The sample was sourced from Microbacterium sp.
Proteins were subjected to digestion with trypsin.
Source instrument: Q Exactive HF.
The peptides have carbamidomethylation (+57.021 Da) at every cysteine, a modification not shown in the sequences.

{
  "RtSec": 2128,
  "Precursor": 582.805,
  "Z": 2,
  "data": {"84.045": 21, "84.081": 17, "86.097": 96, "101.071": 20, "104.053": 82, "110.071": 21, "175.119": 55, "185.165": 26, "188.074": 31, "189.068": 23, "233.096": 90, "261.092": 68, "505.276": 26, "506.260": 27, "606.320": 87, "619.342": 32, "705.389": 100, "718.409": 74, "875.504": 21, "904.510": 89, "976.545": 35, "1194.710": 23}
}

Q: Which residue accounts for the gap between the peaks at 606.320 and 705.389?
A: Observed difference: 99.069. Matching residue: valine (V). Residue mass: 99.068.

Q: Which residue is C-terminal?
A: R = arginine.

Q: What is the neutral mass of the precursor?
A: 1163.595 Da; that is (m/z − 1.00728) times 2.

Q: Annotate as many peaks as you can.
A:
175.12,y1
505.28,y5
606.32,y6
705.39,y7
875.50,y9
976.55,y10
189.07,b2
233.10,internal MT
86.10,imm. L/I
104.05,imm. M

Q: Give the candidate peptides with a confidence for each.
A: GMTGLVTTAASR 99%
Probable co-eluting peptide: MESVVLTTER [z=2] - b2 261.09, y4 506.26, y5 619.34, y6 718.41, y8 904.51